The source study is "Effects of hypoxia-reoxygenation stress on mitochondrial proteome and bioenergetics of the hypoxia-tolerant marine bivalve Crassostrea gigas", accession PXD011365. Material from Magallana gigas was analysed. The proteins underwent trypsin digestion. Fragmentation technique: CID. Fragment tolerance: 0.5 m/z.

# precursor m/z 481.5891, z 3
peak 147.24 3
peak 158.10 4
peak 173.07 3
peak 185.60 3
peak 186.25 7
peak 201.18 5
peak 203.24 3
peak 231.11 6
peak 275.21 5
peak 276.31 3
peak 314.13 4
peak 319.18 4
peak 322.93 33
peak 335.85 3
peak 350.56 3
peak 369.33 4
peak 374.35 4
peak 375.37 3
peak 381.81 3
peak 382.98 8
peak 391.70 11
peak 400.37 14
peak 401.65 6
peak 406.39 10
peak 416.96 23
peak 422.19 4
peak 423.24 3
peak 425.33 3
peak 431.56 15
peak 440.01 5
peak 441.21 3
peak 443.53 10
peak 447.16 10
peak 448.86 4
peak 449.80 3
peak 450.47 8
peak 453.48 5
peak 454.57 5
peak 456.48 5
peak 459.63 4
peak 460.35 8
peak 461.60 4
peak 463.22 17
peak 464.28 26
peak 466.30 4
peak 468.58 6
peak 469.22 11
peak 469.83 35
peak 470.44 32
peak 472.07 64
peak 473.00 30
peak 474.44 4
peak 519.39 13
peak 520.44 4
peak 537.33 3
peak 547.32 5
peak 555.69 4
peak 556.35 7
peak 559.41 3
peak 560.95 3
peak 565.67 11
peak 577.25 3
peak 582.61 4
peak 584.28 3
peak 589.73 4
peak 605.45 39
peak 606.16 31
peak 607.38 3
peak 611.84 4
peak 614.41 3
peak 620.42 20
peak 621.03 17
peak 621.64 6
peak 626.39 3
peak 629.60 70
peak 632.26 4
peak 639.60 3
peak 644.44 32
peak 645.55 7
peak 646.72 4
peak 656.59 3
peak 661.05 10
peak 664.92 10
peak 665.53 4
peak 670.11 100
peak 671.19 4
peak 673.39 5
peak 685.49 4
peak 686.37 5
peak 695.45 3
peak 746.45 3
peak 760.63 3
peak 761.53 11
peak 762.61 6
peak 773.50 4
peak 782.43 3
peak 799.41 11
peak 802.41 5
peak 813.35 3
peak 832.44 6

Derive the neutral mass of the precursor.
1441.745 Da, found by subtracting 1.00728 from the m/z and multiplying the difference by 3.

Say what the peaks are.
460.35 y4+, 547.32 y5+ +S, 644.44 y6+ +P, 322.93 y6++, 773.50 y7+ +E, 565.67 y10++ +KLD, 629.60 y11++ +Q, 664.92 y12++ +A, 314.13 b3+ +NAQ, 799.41 b7+, 400.37 b7++, 620.42 y11-H2O++, 645.55 y6+ isotope

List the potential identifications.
{"NAQKLDEPSALEK": 0.99}

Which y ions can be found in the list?
y4, y5, y6, y7, y10, y11 and y12.